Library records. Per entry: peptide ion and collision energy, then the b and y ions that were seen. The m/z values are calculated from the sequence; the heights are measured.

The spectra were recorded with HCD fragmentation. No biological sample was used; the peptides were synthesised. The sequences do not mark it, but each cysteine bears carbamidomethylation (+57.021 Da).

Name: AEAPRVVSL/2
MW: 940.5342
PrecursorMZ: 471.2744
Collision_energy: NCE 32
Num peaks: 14
132.102 49 y1
201.087 82 b2
219.134 55 y2
272.124 6 b3
362.211 6 b7^2
405.727 6 b8^2
525.278 6 b5
573.372 3 y5
624.346 13 b6
670.425 85 y6
723.415 39 b7
741.462 100 y7
810.447 18 b8
870.504 8 y8

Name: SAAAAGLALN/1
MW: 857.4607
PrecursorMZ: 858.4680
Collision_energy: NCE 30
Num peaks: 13
133.061 10 y1
230.114 25 b3
246.145 23 y2
301.151 31 b4
317.182 13 y3
372.188 26 b5
429.209 59 b6
430.266 9 y4
487.287 7 y5
542.293 100 b7
558.325 7 y6
613.330 83 b8
726.414 13 b9

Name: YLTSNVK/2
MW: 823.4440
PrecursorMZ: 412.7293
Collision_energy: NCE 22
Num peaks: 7
147.113 1 y1
246.181 1 y2
277.155 20 b2
378.202 1 b3
447.256 6 y4
548.304 100 y5
661.388 20 y6

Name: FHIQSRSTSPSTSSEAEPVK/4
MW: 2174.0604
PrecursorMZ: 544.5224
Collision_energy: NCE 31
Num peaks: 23
147.113 34 y1
246.181 7 y2
257.142 14 b6^3
285.135 86 b2
343.234 96 y3
380.198 11 y7^2
381.196 2 b10^3
398.219 29 b3
472.277 14 y4
479.249 9 b8^2
522.765 100 b9^2
543.314 72 y5
544.925 7 b15^3
571.291 9 b10^2
613.309 3 b5
614.807 44 b11^2
665.331 15 b12^2
672.356 51 y6
759.388 71 y7
846.420 44 y8
947.468 8 y9
957.490 7 b8
1044.522 14 b9

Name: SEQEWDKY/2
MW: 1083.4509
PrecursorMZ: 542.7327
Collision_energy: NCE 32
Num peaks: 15
182.081 68 y1
217.082 100 b2
306.145 4 y4^2
310.176 71 y2
345.140 29 b3
425.203 56 y3
434.695 5 y6^2
474.183 18 b4
611.282 65 y4
660.262 7 b5
740.325 40 y5
775.289 16 b6
868.384 47 y6
903.384 6 b7
997.426 2 y7

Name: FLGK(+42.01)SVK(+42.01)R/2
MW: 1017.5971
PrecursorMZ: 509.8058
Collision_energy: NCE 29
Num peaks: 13
175.119 5 y1
261.160 16 b2
318.181 2 b3
345.224 4 y2
351.219 3 y5^2
379.730 6 y6^2
436.272 11 y7^2
444.293 5 y3
488.287 2 b4
531.325 33 y4
701.430 8 y5
758.452 100 y6
871.536 7 y7

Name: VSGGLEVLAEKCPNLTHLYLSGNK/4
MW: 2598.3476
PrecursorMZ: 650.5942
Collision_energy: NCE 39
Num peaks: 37
131.081 5 y2^2
147.113 54 y1
187.108 78 b2
244.129 15 b3
261.156 43 y2
301.151 15 b4
311.171 11 y8^3
318.177 45 y3
405.209 100 y4
466.253 17 y8^2
518.293 57 y5
543.277 26 b6
630.341 6 y11^2
640.340 9 b18^3
642.346 8 b7
653.344 9 y17^3
670.848 7 b13^2
678.867 21 y12^2
681.357 94 y6
758.882 18 y13^2
761.400 5 b21^3
794.441 60 y7
822.930 12 y14^2
826.467 6 b9
887.451 11 y15^2
922.970 12 y16^2
931.500 44 y8
979.512 10 y17^2
1029.046 5 y18^2
1032.547 38 y9
1041.538 6 b19^2
1093.567 8 y19^2
1145.631 17 y10
1259.674 10 y11
1340.688 5 b13
1356.727 68 y12
1516.758 21 y13

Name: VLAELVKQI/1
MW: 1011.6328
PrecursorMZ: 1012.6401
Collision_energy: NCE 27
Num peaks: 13
213.160 6 b2
260.160 11 y2
284.197 9 b3
388.255 71 y3
413.239 50 b4
487.324 23 y4
526.324 100 b5
600.408 9 y5
625.392 65 b6
729.451 5 y6
753.487 13 b7
800.488 12 y7
881.545 95 b8

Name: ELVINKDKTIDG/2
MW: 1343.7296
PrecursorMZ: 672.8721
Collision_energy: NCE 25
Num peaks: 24
191.066 11 y2
243.134 83 b2
304.150 12 y3
342.202 76 b3
405.198 6 y4
445.733 5 y8^2
455.286 11 b4
502.275 29 y9^2
521.301 23 b9^2
533.293 8 y5
551.809 70 y10^2
569.329 13 b5
577.843 48 b10^2
608.351 16 y11^2
635.356 100 b11^2
648.320 19 y6
776.415 23 y7
812.451 8 b7
890.458 74 y8
940.546 20 b8
1003.542 75 y9
1041.594 13 b9
1102.610 26 y10
1154.678 6 b10